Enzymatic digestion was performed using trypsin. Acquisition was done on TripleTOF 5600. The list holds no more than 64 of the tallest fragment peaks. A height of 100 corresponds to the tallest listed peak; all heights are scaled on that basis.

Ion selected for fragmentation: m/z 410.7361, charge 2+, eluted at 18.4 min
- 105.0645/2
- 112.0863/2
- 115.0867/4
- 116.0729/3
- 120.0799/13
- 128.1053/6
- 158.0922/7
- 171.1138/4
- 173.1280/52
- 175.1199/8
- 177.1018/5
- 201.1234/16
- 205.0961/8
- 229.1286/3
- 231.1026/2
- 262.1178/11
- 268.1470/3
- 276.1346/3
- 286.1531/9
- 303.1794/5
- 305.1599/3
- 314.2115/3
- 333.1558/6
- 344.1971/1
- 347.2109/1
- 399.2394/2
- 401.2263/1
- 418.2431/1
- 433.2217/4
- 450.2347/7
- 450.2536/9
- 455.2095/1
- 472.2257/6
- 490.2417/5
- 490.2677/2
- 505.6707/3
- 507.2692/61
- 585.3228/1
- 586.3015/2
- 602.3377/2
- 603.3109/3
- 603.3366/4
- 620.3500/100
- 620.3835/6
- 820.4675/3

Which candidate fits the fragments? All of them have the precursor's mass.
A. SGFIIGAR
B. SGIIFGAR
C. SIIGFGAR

C
In terms of matched b and y ions, the counts are 2 for A, 3 for B and 7 for C.

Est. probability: 0.99
Assigned peaks: y6 (620.3500), y5 (507.2692), a2 (173.1280), b2 (201.1234), imm. F (120.0799), internal GFG (262.1178), y3-17 (286.1531), y4 (450.2536), y1 (175.1199), internal GF (205.0961), y1-17 (158.0922), internal GFGA (333.1558), internal GF-28 (177.1018), y5-17 (490.2417), y3 (303.1794), y4-17 (433.2217), y6-17 (603.3366), internal IG (171.1138), b3 (314.2115), y2-17 (229.1286), p (820.4675), internal FGA (276.1346), imm. R-17 (112.0863)